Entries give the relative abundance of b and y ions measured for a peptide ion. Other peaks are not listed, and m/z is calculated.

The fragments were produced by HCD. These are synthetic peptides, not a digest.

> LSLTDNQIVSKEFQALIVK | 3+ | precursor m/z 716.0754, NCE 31
<pre>
147.1128|4099 y1
201.1234|10000 b2
246.1812|6299 y2
314.2074|500 b3
359.2653|4500 y3
415.2551|1100 b4
472.3493|2400 y4
530.2820|600 b5
543.3865|3799 y5
581.8452|500 y10++
644.3250|600 b6
671.4450|4199 y6
687.9214|500 y12++
738.3907|1200 b13++
808.9722|1600 y14++
818.5134|7100 y7
837.9385|700 b15++
866.4856|4099 y15++
917.0095|8701 y16++
947.5560|8701 y8
973.5515|7202 y17++
1017.0675|7402 y18++
</pre>

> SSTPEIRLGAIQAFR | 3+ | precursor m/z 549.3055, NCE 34
<pre>
175.0713|400 b2
175.1190|900 y1
322.1874|200 y2
393.2245|600 y3
516.3091|400 y9++
521.2831|900 y4
572.8511|3301 y10++
634.3671|200 y5
637.3724|2300 y11++
685.8988|10000 y12++
736.4226|1400 y13++
762.4257|300 y7
779.9387|300 y14++
875.5098|300 y8
941.5051|200 b9
</pre>

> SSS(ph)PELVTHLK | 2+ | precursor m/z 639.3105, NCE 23
<pre>
147.1128|1400 y1
175.0713|1899 b2
260.1969|1600 y2
342.0697|3501 b3
397.2558|1600 y3
468.7793|10000 y8++
498.3035|5200 y4
552.2784|3701 y9++
566.2578|500 b10++
568.1650|900 b5
595.7945|1100 y10++
597.3719|4500 y5
681.2491|700 b6
710.4559|3799 y6
780.3175|800 b7
839.4985|700 y7
936.5513|8701 y8
1018.4241|500 b9
1103.5497|500 y9
1131.5082|700 b10
</pre>

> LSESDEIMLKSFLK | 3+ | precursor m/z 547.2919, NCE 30
<pre>
147.1128|2000 y1
201.1234|2200 b2
260.1969|800 y2
407.2653|300 y3
417.1980|100 b4
433.7621|300 y7++
490.3041|700 y8++
494.2973|1600 y4
554.8254|900 y9++
612.3389|1100 y10++
617.3052|300 b11++
622.3923|1500 y5
655.8549|4800 y11++
661.2675|500 b6
720.3762|4600 y12++
735.4763|2000 y6
763.8922|10000 y13++
866.5168|4500 y7
905.3921|200 b8
979.6009|1801 y8
1108.6434|600 y9
1223.6704|600 y10
1310.7024|1100 y11
1380.6715|300 b12
</pre>

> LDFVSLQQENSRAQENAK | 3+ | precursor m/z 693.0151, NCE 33
<pre>
147.1128|1400 y1
218.1499|1100 y2
229.1183|3999 b2
332.1928|900 y3
376.1867|3501 b3
573.7785|300 y10++
637.8078|1500 y11++
701.8371|2500 y12++
758.3792|2100 y13++
801.8951|10000 y14++
851.4294|2100 y15++
924.9636|1300 y16++
982.4771|1200 y17++
1017.5072|800 y9
1146.5498|1100 y10
1274.6084|1000 y11
</pre>

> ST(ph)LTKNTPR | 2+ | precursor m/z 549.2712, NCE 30
<pre>
175.1190|900 y1
269.0533|600 b2
272.1717|2200 y2
308.1823|500 y5++
358.7061|1300 y6++
373.2194|1300 y3
415.2481|3701 y7++
487.2623|7100 y4
615.3573|4600 y5
716.4050|10000 y6
829.4890|1500 y7
</pre>

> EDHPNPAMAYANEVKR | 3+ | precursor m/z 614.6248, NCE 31
<pre>
175.1190|2000 y1
297.1194|500 b5++
303.2139|700 y2
323.1876|1000 y5++
345.6457|2000 b6++
358.7061|1600 y6++
381.1643|2400 b7++
382.1357|2600 b3
402.2823|1600 y3
440.2378|2700 y7++
446.6845|1500 b8++
475.7563|1600 y8++
482.2031|1600 b9++
531.3250|1899 y4
541.2766|600 y9++
563.7347|200 b10++
576.7952|100 y10++
593.2314|5498 b5
625.3215|3401 y11++
645.3679|7402 y5
682.3430|800 y12++
716.4050|10000 y6
720.7961|200 b13++
730.8694|4299 y13++
761.3213|6001 b7
879.4683|7500 y7
892.3618|3899 b8
950.5054|6099 y8
963.3989|6602 b9
1081.5459|4199 y9
1126.4623|900 b10
1152.5830|200 y10
1197.4994|400 b11
1249.6357|1100 y11
</pre>

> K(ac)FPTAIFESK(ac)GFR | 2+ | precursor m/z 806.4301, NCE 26
<pre>
175.1190|200 y1
318.1812|3201 b2
379.2088|400 y3
415.2340|100 b3
516.2817|200 b4
549.3143|200 y4
587.3188|500 b5
636.3464|700 y5
647.8431|7900 y11++
700.4028|600 b6
721.3774|700 y12++
765.3890|900 y6
847.4713|100 b7
912.4574|3201 y7
1025.5415|1899 y8
1096.5786|1400 y9
1197.6262|800 y10
1294.6790|10000 y11
1441.7474|200 y12
</pre>

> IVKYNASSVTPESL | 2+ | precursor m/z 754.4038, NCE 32
<pre>
132.1019|1100 y1
213.1598|800 b2
219.1339|3101 y2
348.1765|600 y3
432.2347|200 b8++
445.2293|10000 y4
504.3181|700 b4
532.2928|300 b10++
546.2770|2300 y5
580.8192|200 b11++
618.3610|400 b5
645.3454|200 y6
689.3981|800 b6
732.3774|400 y7
776.4301|500 b7
863.4622|500 b8
962.5306|1000 b9
1063.5782|2000 b10
1289.6736|200 b12
1295.6478|500 y12
</pre>

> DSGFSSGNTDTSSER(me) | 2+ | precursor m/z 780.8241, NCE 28
<pre>
189.1346|600 y1
203.0663|600 b2
260.0877|2500 b3
318.1772|200 y2
405.2092|700 y3
407.1561|1600 b4
492.2412|1100 y4
494.1881|1200 b5
534.2336|300 y10++
577.7496|700 y11++
581.2202|400 b6
593.2889|1899 y5
638.2416|200 b7
651.2839|500 y12++
679.7946|300 y13++
708.3159|2400 y6
809.3635|2900 y7
853.3323|200 b9
923.4065|2000 y8
980.4279|6401 y9
1067.4600|7300 y10
1154.4919|10000 y11
1301.5604|400 y12
1358.5819|100 y13
</pre>

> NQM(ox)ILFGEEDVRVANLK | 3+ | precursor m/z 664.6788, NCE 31
<pre>
147.1128|1300 y1
243.1088|3701 b2
260.1969|500 y2
390.1442|3101 b3
400.2610|2600 y7++
445.2769|200 y4
503.2282|1000 b4
522.2958|600 y9++
544.3453|100 y5
586.8171|500 y10++
615.3279|5801 y11++
616.3123|600 b5
688.8621|10000 y12++
700.4464|400 y6
745.4041|9600 y13++
799.5148|1100 y7
801.9461|4800 y14++
875.4638|3601 y15++
914.5418|500 y8
1043.5844|600 y9
1172.6270|300 y10
1229.6484|1700 y11
1376.7168|1100 y12
1489.8009|400 y13
</pre>

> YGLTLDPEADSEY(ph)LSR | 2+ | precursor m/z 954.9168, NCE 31
<pre>
175.1190|400 y1
221.0921|1400 b2
262.1510|300 y2
334.1761|1200 b3
375.2350|100 y3
435.2238|1300 b4
548.3079|300 b5
618.2647|400 y4
623.7530|1300 y10++
663.3348|900 b6
681.2665|200 y11++
747.3073|100 y5
834.3394|2100 y6
949.3663|1000 y7
1020.4034|1600 y8
1149.4459|600 y9
1246.4988|10000 y10
1361.5256|2300 y11
1474.6097|700 y12
1575.6575|100 y13
</pre>

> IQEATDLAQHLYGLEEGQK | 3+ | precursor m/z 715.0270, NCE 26
<pre>
147.1128|200 y1
242.1499|3799 b2
332.1928|500 y3
371.1925|1000 b3
442.2296|200 b4
461.2354|400 y4
554.2751|100 b10++
587.2986|400 y10++
590.2780|300 y5
651.3279|200 y11++
658.3043|100 b6
686.8464|700 y12++
703.3621|300 y6
743.3884|1100 y13++
760.3835|900 y7
800.9019|1000 y14++
851.4258|1801 y15++
886.9443|3000 y16++
923.4469|1200 y8
951.4656|10000 y17++
998.9842|100 b18++
1015.4949|900 y18++
1036.5310|600 y9
1173.5898|600 y10
1301.6484|200 y11
1372.6855|200 y12
</pre>